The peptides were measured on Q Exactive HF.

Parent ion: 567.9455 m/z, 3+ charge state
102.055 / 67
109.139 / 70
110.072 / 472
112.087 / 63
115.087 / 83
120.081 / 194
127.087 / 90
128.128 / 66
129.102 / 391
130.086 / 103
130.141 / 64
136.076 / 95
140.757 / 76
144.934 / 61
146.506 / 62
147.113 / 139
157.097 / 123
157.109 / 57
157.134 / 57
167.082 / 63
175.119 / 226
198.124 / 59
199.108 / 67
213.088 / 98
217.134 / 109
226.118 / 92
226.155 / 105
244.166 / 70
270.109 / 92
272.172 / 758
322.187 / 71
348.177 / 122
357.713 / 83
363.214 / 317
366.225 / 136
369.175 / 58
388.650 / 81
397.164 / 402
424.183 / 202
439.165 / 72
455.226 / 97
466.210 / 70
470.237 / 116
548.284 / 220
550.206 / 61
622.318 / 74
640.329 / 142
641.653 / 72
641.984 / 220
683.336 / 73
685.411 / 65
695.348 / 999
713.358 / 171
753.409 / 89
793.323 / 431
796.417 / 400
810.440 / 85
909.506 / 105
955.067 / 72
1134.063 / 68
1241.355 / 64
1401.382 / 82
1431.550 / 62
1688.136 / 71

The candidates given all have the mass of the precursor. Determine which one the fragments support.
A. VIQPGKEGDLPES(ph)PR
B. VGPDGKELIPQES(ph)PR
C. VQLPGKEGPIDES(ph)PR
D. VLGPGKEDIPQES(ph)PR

Chosen: B (VGPDGKELIPQES(ph)PR).

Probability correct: 99%
Assignments: Imm-E (102.06); Imm-R-NH3 (112.09); a2+ (129.10); b2+ (157.10); y1-H2O+ (157.11); y1+ (175.12); PQ-CO internal (198.12); PD internal (213.09); PQ internal (226.12); a3+ (226.16); GPD internal (270.11); y2+ (272.17); y6-H3PO4++ (348.18); b4+ (369.18); y6-NH3++ (388.65); y6++ (397.16); y3+ (439.17); y4-H3PO4+ (470.24); y4-H2O+ (550.21); PDGKEL internal (640.33); b7+ (683.34); y6-H3PO4+ (695.35); y6+ (793.32); b8+ (796.42); b9+ (909.51)